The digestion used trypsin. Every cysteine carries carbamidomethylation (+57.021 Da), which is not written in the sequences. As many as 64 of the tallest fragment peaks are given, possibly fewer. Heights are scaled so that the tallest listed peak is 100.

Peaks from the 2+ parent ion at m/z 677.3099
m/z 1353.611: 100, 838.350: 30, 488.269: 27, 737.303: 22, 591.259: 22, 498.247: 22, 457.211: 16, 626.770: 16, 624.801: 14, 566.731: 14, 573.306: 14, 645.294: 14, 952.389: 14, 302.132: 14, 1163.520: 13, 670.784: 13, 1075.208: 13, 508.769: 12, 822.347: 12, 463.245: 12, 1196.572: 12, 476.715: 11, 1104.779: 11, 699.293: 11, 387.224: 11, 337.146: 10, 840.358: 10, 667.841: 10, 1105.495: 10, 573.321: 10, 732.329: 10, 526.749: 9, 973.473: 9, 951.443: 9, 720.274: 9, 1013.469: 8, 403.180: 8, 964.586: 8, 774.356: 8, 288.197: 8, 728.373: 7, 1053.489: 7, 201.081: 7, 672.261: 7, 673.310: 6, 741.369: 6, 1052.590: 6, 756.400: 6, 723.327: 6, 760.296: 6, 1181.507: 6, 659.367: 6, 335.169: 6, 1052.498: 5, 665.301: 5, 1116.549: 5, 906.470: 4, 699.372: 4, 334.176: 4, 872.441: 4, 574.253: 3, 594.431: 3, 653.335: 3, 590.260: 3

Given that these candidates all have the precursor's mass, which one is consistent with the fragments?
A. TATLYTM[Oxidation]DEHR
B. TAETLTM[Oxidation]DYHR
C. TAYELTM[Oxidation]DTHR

Choice B, TAETLTM[Oxidation]DYHR.

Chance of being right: 99%
Assigned peaks: 590.260 -> y4, 737.303 -> y5, 838.350 -> y6, 951.443 -> y7, 1052.498 -> y8, 526.749 -> y8^2+, 1181.507 -> y9, 591.259 -> y9^2+, 302.132 -> b3, 403.180 -> b4, 720.274 -> y5-17, 1163.520 -> y9-18, 498.247 -> b5-18, 1353.611 -> precursor